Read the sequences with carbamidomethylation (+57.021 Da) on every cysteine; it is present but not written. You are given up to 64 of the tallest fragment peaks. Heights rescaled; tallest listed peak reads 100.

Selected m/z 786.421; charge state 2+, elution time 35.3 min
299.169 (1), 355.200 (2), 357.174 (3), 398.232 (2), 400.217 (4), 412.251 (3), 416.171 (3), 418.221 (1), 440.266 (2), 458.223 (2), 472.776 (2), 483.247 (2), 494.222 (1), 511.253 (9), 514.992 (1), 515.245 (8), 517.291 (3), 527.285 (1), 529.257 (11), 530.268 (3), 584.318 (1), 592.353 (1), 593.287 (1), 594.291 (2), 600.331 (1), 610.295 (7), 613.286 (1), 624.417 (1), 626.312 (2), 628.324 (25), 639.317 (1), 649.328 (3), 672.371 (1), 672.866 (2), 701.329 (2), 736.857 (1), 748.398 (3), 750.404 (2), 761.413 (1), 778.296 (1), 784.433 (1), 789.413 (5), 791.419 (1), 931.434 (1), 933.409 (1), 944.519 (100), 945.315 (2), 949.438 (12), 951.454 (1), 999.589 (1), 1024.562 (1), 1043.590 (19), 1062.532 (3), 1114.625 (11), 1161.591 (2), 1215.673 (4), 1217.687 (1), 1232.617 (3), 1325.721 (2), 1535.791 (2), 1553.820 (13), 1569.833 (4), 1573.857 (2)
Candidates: {"IDQTAVPVVETMLR": "99%"}
Chemical formula: C68H118N18O22S
Matched intensity: 62%
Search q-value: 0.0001
Protein: CRAL-TRIO domain-containing protein (PDIGIT_LOCUS12020, A0A9W4XNW9)
Observed mass: 1570.827 Da
Order taken from the database: I1-D2, P7-V8, E10-R14
Peak labels:
y8	944.519
b6	628.324
y9	1043.590
y10	1114.625
b5	529.257
b5-H2O	511.253
internal-QTAV	400.217
y11	1215.673
y6	748.398
b3	357.174
y5	649.328
y12-H2O	1325.721
b4	458.223
a6	600.331
y12 2+	672.371
Likely co-fragmented peptide: INIAVICPPDIYGK (2+, m/z 786.92): b4 412.251, b7 784.433, y7 789.413, y8 949.438, y10 1161.591

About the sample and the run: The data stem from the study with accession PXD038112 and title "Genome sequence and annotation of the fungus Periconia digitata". In terms of species, the sample is from Periconia digitata. Sample details: strain: Y3 (CNCM I-4278); material: mycelium. Proteolytic enzyme: trypsin. Instrument of acquisition: timsTOF Pro.